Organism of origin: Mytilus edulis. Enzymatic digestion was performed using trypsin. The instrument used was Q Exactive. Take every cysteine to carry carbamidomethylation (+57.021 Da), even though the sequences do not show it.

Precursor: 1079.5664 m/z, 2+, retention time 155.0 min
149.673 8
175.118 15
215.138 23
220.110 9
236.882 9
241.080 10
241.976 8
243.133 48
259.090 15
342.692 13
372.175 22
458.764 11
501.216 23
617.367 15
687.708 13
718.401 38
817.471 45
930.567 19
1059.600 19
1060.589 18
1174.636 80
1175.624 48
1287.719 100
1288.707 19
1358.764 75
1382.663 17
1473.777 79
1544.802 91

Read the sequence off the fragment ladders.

Since the precursor at m/z 1079.5664 has charge 2+, its neutral mass is 2157.118 Da.

Series: y; read from: C-terminus; start: water plus a proton (19.018):
y1 175.118: +156.100 = R
y? 617.367: +442.249 = residues left unassigned
y? 718.401: +101.034 = T
y? 817.471: +99.070 = V
y? 930.567: +113.096 = L/I
y? 1059.600: +129.033 = E
y? 1174.636: +115.036 = D
y? 1287.719: +113.083 = L/I
y? 1358.764: +71.045 = A
y? 1473.777: +115.013 = D
y? 1544.802: +71.025 = A
Beyond the last y ion, up to the whole peptide (MH+): 613.32 = residues left unassigned

b ions: N-terminus first, starting mass one proton (1.007):
b2 243.133: +242.126 = perhaps E + L/I, or K + N (order unknown)
b3 372.175: +129.042 = E
b4 501.216: +129.041 = E

Joining the ladders at b 501.216 and y 1544.802: 113.11 = L/I

These singly charged ions give only part of the sequence: (242.126 Da)EELADALDELVT(442.249 Da)R. Each L may be isoleucine.

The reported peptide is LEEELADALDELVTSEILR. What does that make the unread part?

Gap 242.126 -> LE (242.127)
Gap 442.249 -> SEIL (442.243)
Calculated mass 2157.105 Da; observed 2157.118 Da.

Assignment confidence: very likely
Matched peaks:
y1: 175.118
a2: 215.138
int. EE-H2O: 241.080
b2: 243.133
int. EE: 259.090
b3: 372.175
b4: 501.216
y5: 617.367
y6: 718.401
y7: 817.471
y8: 930.567
y9: 1059.600
y10: 1174.636
y11: 1287.719
y12: 1358.764
y13: 1473.777
y14: 1544.802